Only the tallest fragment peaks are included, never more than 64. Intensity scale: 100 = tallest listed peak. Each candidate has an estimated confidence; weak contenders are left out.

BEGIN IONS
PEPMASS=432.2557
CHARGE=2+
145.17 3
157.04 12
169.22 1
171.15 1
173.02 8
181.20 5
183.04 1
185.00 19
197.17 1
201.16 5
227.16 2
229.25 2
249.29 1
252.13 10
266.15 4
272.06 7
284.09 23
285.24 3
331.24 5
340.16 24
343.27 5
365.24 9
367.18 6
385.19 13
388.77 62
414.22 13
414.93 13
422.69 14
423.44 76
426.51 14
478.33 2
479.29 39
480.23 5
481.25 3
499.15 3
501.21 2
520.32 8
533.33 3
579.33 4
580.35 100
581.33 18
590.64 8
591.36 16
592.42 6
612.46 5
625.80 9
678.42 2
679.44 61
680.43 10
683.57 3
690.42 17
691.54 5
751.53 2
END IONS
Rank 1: SPVTNIAR[Label:13C(6)] - secure
Modified residues: a heavy SILAC label on R8; Elemental formula: C30[13C]6H64N12O12; Calculated mass: 862.4968 Da; Precursor mass error: +0.1 ppm; Share of listed intensity explained: 73%; Cleavages seen: 7 of 7; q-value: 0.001; Precursor neutral mass: 862.497 Da
Interpreted peaks: 181.20: y1, 252.13: y2, 365.24: y3, 479.29: y4, 580.35: y5, 679.44: y6, 340.16: y6^2, 388.77: y7^2, 185.00: b2, 284.09: b3, 385.19: b4, 499.15: b5, 612.46: b6, 266.15: b3-H2O, 367.18: b4-H2O, 157.04: a2, 423.44: precursor-H2O^2, 480.23: y4 isotope, 581.33: y5 isotope, 680.43: y6 isotope

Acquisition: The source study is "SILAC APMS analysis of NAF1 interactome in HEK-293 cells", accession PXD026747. The sample is from Homo sapiens. Sample details: strain: Flp-In T-REx 293; material: cells; time: 3 h induction. Protease: trypsin. Spectra from LTQ Orbitrap Elite. Fragment m/z values are accurate only to about 0.5.